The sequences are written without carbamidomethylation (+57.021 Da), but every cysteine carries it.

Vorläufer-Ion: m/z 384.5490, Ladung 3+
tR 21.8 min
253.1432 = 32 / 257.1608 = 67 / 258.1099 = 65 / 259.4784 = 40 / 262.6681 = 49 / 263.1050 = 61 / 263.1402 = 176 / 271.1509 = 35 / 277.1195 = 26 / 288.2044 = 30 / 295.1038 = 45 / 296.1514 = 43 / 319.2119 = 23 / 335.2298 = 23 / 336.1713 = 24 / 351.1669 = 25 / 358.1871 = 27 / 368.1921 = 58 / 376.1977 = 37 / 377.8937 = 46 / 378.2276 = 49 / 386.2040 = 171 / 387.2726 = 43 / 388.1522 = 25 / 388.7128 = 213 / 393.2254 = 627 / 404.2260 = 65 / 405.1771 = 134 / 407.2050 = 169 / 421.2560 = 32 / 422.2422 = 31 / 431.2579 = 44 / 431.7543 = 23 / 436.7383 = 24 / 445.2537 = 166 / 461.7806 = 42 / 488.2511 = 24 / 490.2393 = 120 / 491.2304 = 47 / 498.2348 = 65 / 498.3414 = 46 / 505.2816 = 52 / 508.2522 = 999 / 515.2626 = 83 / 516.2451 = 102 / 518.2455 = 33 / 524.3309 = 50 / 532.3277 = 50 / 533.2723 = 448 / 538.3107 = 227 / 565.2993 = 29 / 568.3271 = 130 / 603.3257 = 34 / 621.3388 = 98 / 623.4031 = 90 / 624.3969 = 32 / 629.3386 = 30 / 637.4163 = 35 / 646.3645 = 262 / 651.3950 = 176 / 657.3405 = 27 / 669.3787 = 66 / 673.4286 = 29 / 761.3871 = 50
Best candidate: THPAVNRLPF
Reliability: very strong, 99%
Alternatives: none close
Chemical formula: C53H82N16O13 | Theoretical neutral mass: 1150.6247 Da | Precursor error: +0.4 ppm | Backbone bonds with an ion: 6 of 9 | Peptide ends: one end was not made by the enzyme | Order not fixed by the main ion series: T1-P3, P9-F10
Identified fragments: {"y2": 263.1402, "y4": 532.3277, "y5": 646.3645, "b3": 336.1713, "b4": 407.2050, "b7 2+": 388.7128, "b8 2+": 445.2537, "y5-NH3": 629.3386, "b8-NH3 2+": 436.7383}

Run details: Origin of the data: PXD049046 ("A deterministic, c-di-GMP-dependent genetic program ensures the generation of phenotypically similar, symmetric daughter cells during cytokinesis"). Taxon: Myxococcus xanthus. Sample conditions: material: cells; treatment: biotin 100 µM and cephalexin 35 µg/ml; time: 4 h; medium: 1% CTT liquid medium; extract: streptavidin enrichment of biotinylated proteins, on-bead tryptic digest. Proteins were cut into peptides with trypsin. Instrument: Orbitrap Exploris 480, HCD.